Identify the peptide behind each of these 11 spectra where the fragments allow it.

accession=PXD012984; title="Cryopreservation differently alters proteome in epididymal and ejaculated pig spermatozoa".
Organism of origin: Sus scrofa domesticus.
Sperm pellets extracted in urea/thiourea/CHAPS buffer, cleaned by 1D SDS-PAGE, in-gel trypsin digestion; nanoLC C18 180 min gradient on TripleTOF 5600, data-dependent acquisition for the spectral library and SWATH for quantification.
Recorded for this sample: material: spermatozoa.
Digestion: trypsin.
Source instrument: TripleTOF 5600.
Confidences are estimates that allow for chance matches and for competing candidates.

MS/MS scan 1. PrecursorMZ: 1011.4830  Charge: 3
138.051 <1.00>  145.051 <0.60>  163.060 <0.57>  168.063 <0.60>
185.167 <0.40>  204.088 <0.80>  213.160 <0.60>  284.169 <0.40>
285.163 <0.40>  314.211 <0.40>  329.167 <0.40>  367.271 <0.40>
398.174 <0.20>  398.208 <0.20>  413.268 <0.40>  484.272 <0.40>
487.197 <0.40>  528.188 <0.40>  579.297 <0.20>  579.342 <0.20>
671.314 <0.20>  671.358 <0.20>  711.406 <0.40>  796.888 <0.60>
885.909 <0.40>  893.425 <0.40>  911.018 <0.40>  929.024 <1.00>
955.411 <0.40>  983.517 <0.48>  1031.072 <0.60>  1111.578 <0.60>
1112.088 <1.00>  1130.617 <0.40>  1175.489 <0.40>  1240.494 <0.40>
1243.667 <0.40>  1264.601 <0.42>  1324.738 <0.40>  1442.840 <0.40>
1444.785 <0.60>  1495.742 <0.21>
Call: LVTVTTLNTN[Glycan:HexNAc2Hex6]ISIHK
Est. probability: 0.90
Monoisotopic mass: 3031.4218 Da; Stretches of unproven order: L1-V2, T5-T9, N10-I13, H14-K15
Peak assignments: 168.063 (HexNAc-2H2O oxonium); 185.167 (a2); 204.088 (HexNAc oxonium); 213.160 (b2); 284.169 (y2); 314.211 (b3); 413.268 (b4); 528.188 (Hex2HexNAc oxonium); 711.406 (y6); 929.024 (Y1++); 1111.578 (Y3++); 1112.088 (Y3++ isotope)

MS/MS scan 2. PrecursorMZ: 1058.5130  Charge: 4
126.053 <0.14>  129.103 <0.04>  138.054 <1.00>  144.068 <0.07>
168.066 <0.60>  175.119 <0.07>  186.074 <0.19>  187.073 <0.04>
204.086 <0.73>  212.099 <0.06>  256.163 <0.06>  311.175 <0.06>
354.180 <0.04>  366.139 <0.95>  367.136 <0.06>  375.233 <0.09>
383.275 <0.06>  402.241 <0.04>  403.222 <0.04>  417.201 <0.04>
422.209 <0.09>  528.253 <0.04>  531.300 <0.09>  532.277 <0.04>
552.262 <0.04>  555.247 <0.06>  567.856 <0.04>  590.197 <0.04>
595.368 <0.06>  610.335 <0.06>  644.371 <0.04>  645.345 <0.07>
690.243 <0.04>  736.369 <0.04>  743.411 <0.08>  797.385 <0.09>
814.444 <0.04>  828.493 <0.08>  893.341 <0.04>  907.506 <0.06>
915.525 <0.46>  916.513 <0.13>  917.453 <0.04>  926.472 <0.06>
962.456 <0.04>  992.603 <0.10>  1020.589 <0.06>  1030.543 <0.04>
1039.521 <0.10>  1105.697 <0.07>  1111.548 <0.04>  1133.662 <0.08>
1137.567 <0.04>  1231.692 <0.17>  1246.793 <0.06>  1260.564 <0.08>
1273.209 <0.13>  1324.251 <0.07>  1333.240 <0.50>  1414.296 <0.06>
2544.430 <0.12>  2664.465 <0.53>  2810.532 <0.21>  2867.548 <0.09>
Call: LLRPNQQAVILAN[Glycan:HexNAc4Hex5Fuc1]DSAILEVQR via the M+1 peak
Est. probability: 0.90
Monoisotopic mass: 4229.0208 Da; Stretches of unproven order: L1-R3, P4-V9, L11-N13, A16-I17, L18-E19, V20-Q21
Peak assignments: 138.054 (HexNAc fragment oxonium); 168.066 (HexNAc-2H2O oxonium); 175.119 (y1); 186.074 (HexNAc-H2O oxonium); 204.086 (HexNAc oxonium); 366.139 (HexHexNAc oxonium); 383.275 (b3); 402.241 (y3); 644.371 (y5); 828.493 (y7); 915.525 (y8); 992.603 (a9); 1020.589 (b9); 1030.543 (y9); 1133.662 (b10); 2664.465 (Y1); 2810.532 (Y1+Fuc); 2867.548 (Y2)

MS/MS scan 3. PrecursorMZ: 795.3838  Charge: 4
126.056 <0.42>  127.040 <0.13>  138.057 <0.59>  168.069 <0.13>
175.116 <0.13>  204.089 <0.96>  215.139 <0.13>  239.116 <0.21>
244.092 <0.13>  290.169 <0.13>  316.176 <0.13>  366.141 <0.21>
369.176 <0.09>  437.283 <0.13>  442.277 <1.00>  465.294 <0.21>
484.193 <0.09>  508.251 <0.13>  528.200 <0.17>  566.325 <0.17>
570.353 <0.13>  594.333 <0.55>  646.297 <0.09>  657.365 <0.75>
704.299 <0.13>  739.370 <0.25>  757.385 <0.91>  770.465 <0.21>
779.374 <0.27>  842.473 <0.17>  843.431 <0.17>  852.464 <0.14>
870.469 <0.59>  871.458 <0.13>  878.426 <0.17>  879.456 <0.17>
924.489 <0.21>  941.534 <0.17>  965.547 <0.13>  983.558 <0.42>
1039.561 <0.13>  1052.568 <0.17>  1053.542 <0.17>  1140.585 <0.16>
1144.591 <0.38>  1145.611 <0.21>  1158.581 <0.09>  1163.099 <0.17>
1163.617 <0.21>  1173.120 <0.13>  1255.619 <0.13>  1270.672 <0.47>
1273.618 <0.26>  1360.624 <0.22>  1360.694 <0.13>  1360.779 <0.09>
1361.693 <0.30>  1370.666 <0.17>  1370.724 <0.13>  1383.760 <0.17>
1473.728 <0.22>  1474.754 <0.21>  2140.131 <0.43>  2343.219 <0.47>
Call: HTLLEYLLSEGNLSQPAVR, glycosylated (about 1038 Da of glycan, composition uncertain)
Est. probability: 0.90
Peak assignments: 138.057 (HexNAc fragment oxonium); 175.116 (y1); 204.089 (HexNAc oxonium); 215.139 (internal-TL); 239.116 (b2); 366.141 (HexHexNAc oxonium); 442.277 (y4); 528.200 (Hex2HexNAc oxonium); 594.333 (b5); 657.365 (y6); 739.370 (b6-H2O); 757.385 (b6); 770.465 (y7); 842.473 (a7); 852.464 (b7-H2O); 870.469 (b7); 924.489 (y9-NH3); 941.534 (y9); 965.547 (b8-H2O); 983.558 (b8); 1052.568 (b9-H2O); 1053.542 (y10-NH3); 1140.585 (y11-NH3); 1270.672 (y12); 1383.760 (y13); 2140.131 (Y0); 2343.219 (Y1)

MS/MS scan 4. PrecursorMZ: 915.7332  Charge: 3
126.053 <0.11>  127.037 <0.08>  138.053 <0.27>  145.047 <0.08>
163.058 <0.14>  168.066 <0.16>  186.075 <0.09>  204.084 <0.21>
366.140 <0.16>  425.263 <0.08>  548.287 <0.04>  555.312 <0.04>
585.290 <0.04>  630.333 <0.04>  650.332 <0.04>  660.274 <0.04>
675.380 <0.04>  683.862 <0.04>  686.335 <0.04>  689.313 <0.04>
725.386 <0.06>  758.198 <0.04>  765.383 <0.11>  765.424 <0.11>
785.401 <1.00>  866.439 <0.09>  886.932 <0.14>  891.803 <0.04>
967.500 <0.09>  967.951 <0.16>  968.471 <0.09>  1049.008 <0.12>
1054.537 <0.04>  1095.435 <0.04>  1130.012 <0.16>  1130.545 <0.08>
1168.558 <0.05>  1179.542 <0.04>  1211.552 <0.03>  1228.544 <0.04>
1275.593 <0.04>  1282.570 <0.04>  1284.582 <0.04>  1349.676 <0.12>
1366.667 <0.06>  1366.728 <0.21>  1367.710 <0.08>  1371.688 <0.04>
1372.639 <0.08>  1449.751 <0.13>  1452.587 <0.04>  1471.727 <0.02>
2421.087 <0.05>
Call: VVN[Glycan:HexNAc2Hex6]STTGPGEHLR
Est. probability: 0.90
Monoisotopic mass: 2744.1758 Da; Stretches of unproven order: T6-E10, H11-R13
Peak assignments: 138.053 (HexNAc fragment oxonium); 168.066 (HexNAc-2H2O oxonium); 186.075 (HexNAc-H2O oxonium); 204.084 (HexNAc oxonium); 366.140 (HexHexNAc oxonium); 425.263 (y3); 585.290 (b6-NH3); 683.862 (Y0++); 785.401 (Y1++); 866.439 (y8); 886.932 (Y2++); 967.500 (y9); 967.951 (Y3++); 1049.008 (Y4++); 1054.537 (y10); 1130.012 (Y5++); 1168.558 (y11); 1366.728 (Y0)

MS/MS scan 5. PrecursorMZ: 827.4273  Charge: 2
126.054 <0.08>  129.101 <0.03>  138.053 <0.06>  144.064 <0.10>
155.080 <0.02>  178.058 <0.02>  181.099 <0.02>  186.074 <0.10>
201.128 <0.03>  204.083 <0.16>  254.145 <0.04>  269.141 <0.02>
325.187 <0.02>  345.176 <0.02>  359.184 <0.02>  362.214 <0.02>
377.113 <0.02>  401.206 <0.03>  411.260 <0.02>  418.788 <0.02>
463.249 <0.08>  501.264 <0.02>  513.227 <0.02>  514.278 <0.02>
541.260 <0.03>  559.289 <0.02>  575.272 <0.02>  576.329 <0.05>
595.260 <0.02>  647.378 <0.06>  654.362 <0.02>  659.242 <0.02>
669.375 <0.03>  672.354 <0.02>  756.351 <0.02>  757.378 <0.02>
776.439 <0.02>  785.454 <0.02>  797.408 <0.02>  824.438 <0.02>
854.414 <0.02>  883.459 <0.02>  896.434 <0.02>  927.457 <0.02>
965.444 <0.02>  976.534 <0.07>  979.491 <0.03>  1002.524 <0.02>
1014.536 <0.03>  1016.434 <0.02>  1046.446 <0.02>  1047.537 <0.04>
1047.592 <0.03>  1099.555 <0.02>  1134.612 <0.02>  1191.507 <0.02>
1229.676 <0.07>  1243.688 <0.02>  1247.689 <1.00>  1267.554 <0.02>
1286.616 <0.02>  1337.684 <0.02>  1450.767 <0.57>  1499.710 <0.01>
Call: ISASLEALTQSK plus O-linked sugar of composition HexNAc2 (+406.159 Da), site not determined
Est. probability: 0.90
Peak assignments: 129.101 (y1-H2O); 138.053 (HexNAc fragment oxonium); 144.064 (HexNAc fragment oxonium); 186.074 (HexNAc-H2O oxonium); 204.083 (HexNAc oxonium); 254.145 (b3-H2O); 345.176 (y3-NH3); 401.206 (internal-ASLE); 463.249 (y4); 559.289 (y11-NH3++); 576.329 (y5); 647.378 (y6); 672.354 (b7); 785.454 (b8); 976.534 (y9); 1014.536 (b10); 1134.612 (y11); 1247.689 (Y0); 1450.767 (Y1)

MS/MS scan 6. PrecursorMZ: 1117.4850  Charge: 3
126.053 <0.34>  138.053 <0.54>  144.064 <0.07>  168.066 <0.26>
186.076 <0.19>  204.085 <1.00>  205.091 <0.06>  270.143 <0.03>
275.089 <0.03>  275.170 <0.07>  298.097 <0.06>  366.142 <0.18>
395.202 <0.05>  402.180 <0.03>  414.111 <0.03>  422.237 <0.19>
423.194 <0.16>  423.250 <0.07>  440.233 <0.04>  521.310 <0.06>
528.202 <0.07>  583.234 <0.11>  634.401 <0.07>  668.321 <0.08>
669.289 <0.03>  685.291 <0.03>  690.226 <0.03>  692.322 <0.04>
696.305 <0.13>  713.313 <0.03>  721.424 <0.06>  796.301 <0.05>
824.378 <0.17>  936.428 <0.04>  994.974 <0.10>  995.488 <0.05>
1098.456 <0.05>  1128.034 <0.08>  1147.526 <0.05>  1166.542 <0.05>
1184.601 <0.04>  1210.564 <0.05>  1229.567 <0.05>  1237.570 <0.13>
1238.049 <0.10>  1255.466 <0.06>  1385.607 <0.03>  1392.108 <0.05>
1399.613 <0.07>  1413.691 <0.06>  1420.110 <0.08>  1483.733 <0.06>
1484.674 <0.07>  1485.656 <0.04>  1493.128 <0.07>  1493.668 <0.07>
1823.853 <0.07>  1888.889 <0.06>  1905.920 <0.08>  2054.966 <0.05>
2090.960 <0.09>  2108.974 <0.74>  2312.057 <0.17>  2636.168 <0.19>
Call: DGIHC[Carbamidomethyl]LQC[Carbamidomethyl]N[Glycan:HexNAc4Hex3Fuc1]SSLVFGAK
Est. probability: 0.90
Monoisotopic mass: 3349.4212 Da; Stretches of unproven order: D1-H4, C8-N9, G15-K17
Peak assignments: 138.053 (HexNAc fragment oxonium); 144.064 (HexNAc fragment oxonium); 168.066 (HexNAc-2H2O oxonium); 186.076 (HexNAc-H2O oxonium); 204.085 (HexNAc oxonium); 275.170 (y3); 298.097 (internal-HC[Carbamidomethyl]); 366.142 (HexHexNAc oxonium); 395.202 (a4); 402.180 (internal-C[Carbamidomethyl]LQ); 422.237 (y4); 423.194 (b4); 521.310 (y5); 528.202 (Hex2HexNAc oxonium); 583.234 (b5); 634.401 (y6); 668.321 (a6); 696.305 (b6); 721.424 (y7); 824.378 (b7); 1098.456 (b9); 1128.034 (Y1+Fuc++); 1210.564 (y11); 1229.567 (Y2+Fuc++); 1237.570 (Y3++); 1255.466 (b11-NH3); 1385.607 (b12); 1399.613 (Y5++); 1484.674 (b13); 1905.920 (Y0); 2108.974 (Y1); 2312.057 (Y2); 2636.168 (Y4)

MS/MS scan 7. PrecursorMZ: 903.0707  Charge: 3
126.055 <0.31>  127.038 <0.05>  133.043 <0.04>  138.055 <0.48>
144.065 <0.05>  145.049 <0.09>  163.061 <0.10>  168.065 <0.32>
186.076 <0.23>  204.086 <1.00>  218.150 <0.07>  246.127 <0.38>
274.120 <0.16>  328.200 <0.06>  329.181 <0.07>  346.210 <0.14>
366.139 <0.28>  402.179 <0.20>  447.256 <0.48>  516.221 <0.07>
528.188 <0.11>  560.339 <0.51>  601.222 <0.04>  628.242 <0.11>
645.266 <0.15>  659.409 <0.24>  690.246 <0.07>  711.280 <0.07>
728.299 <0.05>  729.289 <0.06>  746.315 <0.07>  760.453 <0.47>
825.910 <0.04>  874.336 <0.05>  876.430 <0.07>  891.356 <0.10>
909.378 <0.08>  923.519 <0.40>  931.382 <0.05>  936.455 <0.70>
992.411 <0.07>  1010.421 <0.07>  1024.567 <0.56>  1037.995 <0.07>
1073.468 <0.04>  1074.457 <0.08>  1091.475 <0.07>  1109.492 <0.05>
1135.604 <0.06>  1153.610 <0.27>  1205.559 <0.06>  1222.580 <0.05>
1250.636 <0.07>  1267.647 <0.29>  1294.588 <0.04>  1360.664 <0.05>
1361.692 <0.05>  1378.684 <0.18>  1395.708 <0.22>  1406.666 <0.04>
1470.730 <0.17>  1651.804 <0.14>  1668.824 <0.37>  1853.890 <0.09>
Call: C[Carbamidomethyl]LQNETYTVLTQAK plus an N-glycan near 1038 Da; its composition is open
Est. probability: 0.90
Peak assignments: 133.043 (a1); 138.055 (HexNAc fragment oxonium); 144.065 (HexNAc fragment oxonium); 168.065 (HexNAc-2H2O oxonium); 186.076 (HexNAc-H2O oxonium); 204.086 (HexNAc oxonium); 218.150 (y2); 246.127 (a2); 274.120 (b2); 328.200 (y3-H2O); 329.181 (y3-NH3); 346.210 (y3); 366.139 (HexHexNAc oxonium); 402.179 (b3); 447.256 (y4); 516.221 (b4); 528.188 (Hex2HexNAc oxonium); 560.339 (y5); 628.242 (b5-NH3); 645.266 (b5); 659.409 (y6); 728.299 (b6-H2O); 729.289 (b6-NH3); 746.315 (b6); 760.453 (y7); 891.356 (b7-H2O); 909.378 (b7); 923.519 (y8); 936.455 (Y1++); 992.411 (b8-H2O); 1010.421 (b8); 1024.567 (y9); 1037.995 (Y2++); 1091.475 (b9-H2O); 1109.492 (b9); 1135.604 (y10-H2O); 1153.610 (y10); 1205.559 (b10-NH3); 1222.580 (b10); 1250.636 (y11-NH3); 1267.647 (y11); 1378.684 (y12-NH3); 1395.708 (y12); 1668.824 (Y0)

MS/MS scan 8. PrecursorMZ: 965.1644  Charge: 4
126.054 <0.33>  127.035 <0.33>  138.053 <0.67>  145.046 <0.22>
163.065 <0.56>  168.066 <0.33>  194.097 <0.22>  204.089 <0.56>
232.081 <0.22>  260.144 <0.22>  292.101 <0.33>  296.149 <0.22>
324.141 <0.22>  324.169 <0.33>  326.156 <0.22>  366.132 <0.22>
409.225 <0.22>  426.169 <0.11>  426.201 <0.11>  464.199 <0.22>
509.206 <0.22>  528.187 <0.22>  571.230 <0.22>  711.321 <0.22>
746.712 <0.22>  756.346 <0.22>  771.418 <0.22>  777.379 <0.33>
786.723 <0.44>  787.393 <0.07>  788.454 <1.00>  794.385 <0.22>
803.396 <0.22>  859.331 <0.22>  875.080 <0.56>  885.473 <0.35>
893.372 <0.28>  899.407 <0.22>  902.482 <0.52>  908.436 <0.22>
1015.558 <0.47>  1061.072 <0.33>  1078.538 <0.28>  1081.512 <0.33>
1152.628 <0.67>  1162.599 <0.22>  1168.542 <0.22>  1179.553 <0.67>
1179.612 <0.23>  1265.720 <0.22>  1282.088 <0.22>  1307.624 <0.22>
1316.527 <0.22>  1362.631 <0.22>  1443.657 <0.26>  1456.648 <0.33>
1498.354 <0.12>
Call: HWN[Glycan:HexNAc2Hex8]SSDYLHLNPANFAIR
Est. probability: 0.90
Monoisotopic mass: 3856.6209 Da; Stretches of unproven order: H1-W2, N3-Y7, P12-R18
Peak assignments: 138.053 (HexNAc fragment oxonium); 168.066 (HexNAc-2H2O oxonium); 204.089 (HexNAc oxonium); 296.149 (a2); 324.141 (b2); 366.132 (internal-SDY); 528.187 (Hex2HexNAc oxonium); 771.418 (y7-NH3); 786.723 (Y1+++); 788.454 (y7); 885.473 (y8-NH3); 902.482 (y8); 908.436 (Y3+++); 1015.558 (y9); 1152.628 (y10); 1179.553 (Y1++); 1265.720 (y11)

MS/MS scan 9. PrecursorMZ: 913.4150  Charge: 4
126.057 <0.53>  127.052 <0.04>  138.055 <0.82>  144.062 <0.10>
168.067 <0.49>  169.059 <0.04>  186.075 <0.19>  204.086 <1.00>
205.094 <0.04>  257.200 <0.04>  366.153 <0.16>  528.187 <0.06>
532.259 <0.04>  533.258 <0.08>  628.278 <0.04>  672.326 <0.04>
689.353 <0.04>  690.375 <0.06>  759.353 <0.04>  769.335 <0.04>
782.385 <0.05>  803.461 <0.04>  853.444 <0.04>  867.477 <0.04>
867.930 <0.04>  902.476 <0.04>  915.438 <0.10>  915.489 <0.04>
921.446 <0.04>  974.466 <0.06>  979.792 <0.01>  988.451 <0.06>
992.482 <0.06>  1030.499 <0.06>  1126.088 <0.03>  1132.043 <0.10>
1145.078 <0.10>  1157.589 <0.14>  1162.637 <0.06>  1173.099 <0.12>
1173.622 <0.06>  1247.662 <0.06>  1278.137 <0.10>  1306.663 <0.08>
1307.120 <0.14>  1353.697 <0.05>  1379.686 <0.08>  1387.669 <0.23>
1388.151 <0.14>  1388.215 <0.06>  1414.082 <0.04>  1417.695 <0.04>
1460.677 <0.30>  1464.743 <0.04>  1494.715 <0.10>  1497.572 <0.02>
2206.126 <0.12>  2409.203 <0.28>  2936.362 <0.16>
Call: KKN[Glycan:HexNAc4Hex3Fuc1]TSTELM[Oxidation]IEPERPSSDK
Est. probability: 0.90
Monoisotopic mass: 3649.6286 Da; Stretches of unproven order: N3-T4, S5-E7, L8-M9, I10-E11, P12-E13, P15-D18
Peak assignments: 138.055 (HexNAc fragment oxonium); 168.067 (HexNAc-2H2O oxonium); 186.075 (HexNAc-H2O oxonium); 204.086 (HexNAc oxonium); 257.200 (b2); 528.187 (Hex2HexNAc oxonium); 533.258 (y5); 672.326 (y6-NH3); 689.353 (y6); 867.930 (y15++); 915.438 (y8); 1030.499 (b18++); 1157.589 (y10); 1278.137 (Y1+Fuc++); 1353.697 (y12-CH4SO); 1379.686 (Y2+Fuc++); 1387.669 (Y3++); 1417.695 (y12); 2206.126 (Y0); 2409.203 (Y1); 2936.362 (Y4)

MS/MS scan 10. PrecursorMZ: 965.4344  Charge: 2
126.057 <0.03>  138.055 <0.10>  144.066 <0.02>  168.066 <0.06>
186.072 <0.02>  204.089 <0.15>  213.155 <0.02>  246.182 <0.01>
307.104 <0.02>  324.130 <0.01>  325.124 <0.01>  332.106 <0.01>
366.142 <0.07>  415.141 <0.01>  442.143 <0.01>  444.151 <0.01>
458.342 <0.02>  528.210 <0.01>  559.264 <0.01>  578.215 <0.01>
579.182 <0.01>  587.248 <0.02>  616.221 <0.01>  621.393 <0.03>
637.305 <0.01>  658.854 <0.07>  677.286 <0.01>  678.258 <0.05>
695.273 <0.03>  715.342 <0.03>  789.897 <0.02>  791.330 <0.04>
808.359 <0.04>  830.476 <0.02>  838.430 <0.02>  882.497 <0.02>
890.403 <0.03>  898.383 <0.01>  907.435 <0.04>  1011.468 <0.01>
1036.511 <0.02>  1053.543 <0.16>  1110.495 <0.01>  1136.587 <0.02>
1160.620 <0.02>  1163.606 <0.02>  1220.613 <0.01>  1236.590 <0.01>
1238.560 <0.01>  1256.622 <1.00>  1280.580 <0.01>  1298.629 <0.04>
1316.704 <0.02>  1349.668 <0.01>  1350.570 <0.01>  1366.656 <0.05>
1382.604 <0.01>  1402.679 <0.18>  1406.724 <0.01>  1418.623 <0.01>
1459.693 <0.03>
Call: GN[Glycan:HexNAc2Hex2Fuc1]C[Carbamidomethyl]TYVLVK
Est. probability: 0.90
Monoisotopic mass: 1928.8548 Da; Stretches of unproven order: G1-C3
Peak assignments: 138.055 (HexNAc fragment oxonium); 144.066 (HexNAc fragment oxonium); 168.066 (HexNAc-2H2O oxonium); 204.089 (HexNAc oxonium); 246.182 (y2); 332.106 (b3); 366.142 (HexHexNAc oxonium); 415.141 (b4-H2O); 458.342 (y4); 579.182 (b5-NH3); 621.393 (y5); 678.258 (b6-NH3); 695.273 (b6); 791.330 (b7-NH3); 808.359 (b7); 890.403 (b8-NH3); 907.435 (b8); 1053.543 (Y0); 1256.622 (Y1); 1402.679 (Y1+Fuc); 1459.693 (Y2)

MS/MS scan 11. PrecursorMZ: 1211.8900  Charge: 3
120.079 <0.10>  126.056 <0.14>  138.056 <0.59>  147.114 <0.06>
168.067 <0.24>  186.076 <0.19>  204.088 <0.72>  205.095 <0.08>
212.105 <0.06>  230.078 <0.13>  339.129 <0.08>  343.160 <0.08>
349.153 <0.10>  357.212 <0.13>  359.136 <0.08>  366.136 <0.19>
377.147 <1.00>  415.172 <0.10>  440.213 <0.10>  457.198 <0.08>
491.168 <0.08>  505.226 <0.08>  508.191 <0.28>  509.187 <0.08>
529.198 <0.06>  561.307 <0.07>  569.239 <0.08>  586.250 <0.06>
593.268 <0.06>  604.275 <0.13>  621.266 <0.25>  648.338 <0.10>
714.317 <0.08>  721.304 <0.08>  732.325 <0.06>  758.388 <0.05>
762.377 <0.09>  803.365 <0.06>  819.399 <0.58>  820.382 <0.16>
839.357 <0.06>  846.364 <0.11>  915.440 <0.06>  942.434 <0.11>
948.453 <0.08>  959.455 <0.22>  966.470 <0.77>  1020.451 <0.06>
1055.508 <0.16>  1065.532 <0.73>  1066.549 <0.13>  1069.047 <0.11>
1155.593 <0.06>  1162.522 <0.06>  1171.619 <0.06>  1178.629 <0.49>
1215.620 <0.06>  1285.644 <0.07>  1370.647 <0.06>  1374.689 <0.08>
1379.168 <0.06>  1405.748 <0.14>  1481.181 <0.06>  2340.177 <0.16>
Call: unassigned